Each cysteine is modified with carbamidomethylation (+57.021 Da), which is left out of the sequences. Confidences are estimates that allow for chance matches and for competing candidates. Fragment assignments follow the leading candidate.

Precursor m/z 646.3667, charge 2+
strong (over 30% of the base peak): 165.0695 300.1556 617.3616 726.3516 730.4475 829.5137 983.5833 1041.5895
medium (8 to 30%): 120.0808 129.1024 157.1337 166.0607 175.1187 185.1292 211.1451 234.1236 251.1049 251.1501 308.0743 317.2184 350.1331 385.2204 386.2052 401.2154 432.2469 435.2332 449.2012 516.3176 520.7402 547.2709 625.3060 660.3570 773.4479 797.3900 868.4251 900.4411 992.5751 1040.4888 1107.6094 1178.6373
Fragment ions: 516.3176 (y4); 617.3616 (y5 +T); 730.4475 (y6 +I); 829.5137 (y7 +V); 992.5751 (y8 +Y); 1107.6094 (y9 +D); 1178.6373 (y10 +A); 185.1292 (b2 +IA); 300.1556 (b3 +D); 129.1024 (y1-H2O); 385.2204 (y3-H2O); 386.2052 (y3-NH3); 157.1337 (a2); 350.1331 (int. ADY); 449.2012 (int. ADYV)
Proposed peptides:
1. IADYVITLQQK | very strong
Modifications: none | Formula: C59H98N14O18 | Calculated monoisotopic mass: 1290.7184 Da | Mass error: +0.4 ppm | Share of listed intensity explained: 36% | Bond coverage: 7 of 10 | From protein: Dihydroxyacetone phosphate acyltransferase (LOC113499078, A0A7E5W3X0) | Position in protein: 342-352 | Order taken from the database: L8-K11

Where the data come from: Species in the dataset: Spodoptera frugiperda and Trichoplusia ni. Recorded for this sample: strain: High Five; material: cells; extract: tryptic peptides, high pH reversed-phase prefractionated; method: MaxQuant Andromeda peak list, HCD FTMS. Peptides were generated by digestion with trypsin. Where isotope peaks gave a fragment's charge, it was converted to its singly charged m/z.